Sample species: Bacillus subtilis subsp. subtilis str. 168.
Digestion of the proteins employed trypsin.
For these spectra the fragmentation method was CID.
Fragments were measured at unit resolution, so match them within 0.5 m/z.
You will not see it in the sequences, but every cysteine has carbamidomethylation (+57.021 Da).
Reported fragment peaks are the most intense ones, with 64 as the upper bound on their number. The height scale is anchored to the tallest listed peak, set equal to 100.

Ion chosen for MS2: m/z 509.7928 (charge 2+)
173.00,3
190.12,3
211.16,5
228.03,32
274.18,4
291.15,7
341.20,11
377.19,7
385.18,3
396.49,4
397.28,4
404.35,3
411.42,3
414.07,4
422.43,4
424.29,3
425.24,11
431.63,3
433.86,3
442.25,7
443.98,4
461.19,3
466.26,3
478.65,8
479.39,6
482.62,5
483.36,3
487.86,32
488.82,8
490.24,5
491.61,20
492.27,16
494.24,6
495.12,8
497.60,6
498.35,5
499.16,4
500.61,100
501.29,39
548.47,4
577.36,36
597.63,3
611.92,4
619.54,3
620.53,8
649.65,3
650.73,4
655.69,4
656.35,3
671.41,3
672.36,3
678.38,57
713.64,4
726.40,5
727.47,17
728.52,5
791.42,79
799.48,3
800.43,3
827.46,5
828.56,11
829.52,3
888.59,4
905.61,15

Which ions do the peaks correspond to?
377.19 (y3); 490.24 (y4); 577.36 (y5); 678.38 (y6); 791.42 (y7); 905.61 (y8); 228.03 (b2); 341.20 (b3); 442.25 (b4); 211.16 (b2-NH3); 424.29 (b4-H2O); 425.24 (b4-NH3); 726.40 (b7-NH3); 500.61 (parent-H2O++)

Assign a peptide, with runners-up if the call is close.
INLTSITEK - 99%

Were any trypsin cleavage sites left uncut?
Count: 0.

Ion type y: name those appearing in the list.
y3, y4, y5, y6, y7 and y8.

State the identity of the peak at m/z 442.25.
Peak at m/z 442.25, assigned b4: the first 4 residues (INLT), charge 1+.

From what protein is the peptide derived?
Ribosomal RNA small subunit methyltransferase G (rsmG, P25813), residues 39 to 47.